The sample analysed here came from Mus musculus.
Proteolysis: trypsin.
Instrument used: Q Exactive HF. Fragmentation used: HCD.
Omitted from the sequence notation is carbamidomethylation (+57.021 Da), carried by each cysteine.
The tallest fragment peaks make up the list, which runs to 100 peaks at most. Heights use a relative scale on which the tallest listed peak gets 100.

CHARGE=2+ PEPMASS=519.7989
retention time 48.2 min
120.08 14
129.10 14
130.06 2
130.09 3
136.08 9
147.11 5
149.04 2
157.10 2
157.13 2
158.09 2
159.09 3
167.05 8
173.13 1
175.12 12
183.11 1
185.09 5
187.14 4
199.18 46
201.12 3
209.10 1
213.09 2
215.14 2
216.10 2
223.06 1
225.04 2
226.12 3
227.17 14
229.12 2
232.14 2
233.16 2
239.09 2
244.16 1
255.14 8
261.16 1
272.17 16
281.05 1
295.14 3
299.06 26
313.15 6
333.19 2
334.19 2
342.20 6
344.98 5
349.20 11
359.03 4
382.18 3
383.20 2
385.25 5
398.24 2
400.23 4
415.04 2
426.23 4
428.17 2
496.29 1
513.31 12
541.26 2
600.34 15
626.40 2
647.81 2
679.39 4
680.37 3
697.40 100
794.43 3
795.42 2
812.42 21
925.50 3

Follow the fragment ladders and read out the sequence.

The precursor has m/z 519.7989 and charge 2+, which gives a neutral mass of 1037.583 Da.

From a start of water plus a proton (19.018), the y ions read from the C-terminal end:
y1 175.12: +156.10 = R
y2 272.17: +97.05 = P
y3 385.25: +113.08 = L/I
y4 513.31: +128.06 = Q
y5 600.34: +87.03 = S
y6 697.40: +97.06 = P
y7 812.42: +115.02 = D
y8 925.50: +113.08 = L/I
From the final y ion to the full peptide (MH+): 113.09 = L/I

b fragments, read from the N-terminus, starting with one proton (1.007):
b2 227.17: +226.16 = maybe L/I + L/I
b3 342.20: +115.03 = D

The peptide matched here is LLDPSQIPR; its mass is calculated as 1037.587 Da. These steps cannot tell L from I.

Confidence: near certain
Peak labels: 157.10 -> PS-CO internal, 158.09 -> y1-NH3, 175.12 -> y1, 185.09 -> PS internal, 199.18 -> a2, 201.12 -> LD-CO internal, 213.09 -> DP internal, 216.10 -> SQ internal, 227.17 -> b2, 229.12 -> LD internal, 255.14 -> y2-NH3, 272.17 -> y2, 295.14 -> PSQ-H2O internal, 313.15 -> PSQ internal, 342.20 -> b3, 349.20 -> y6 2+, 385.25 -> y3, 426.23 -> PSQI internal, 428.17 -> DPSQ internal, 496.29 -> y4-NH3, 513.31 -> y4, 600.34 -> y5, 679.39 -> y6-H2O, 680.37 -> y6-NH3, 697.40 -> y6, 812.42 -> y7, 925.50 -> y8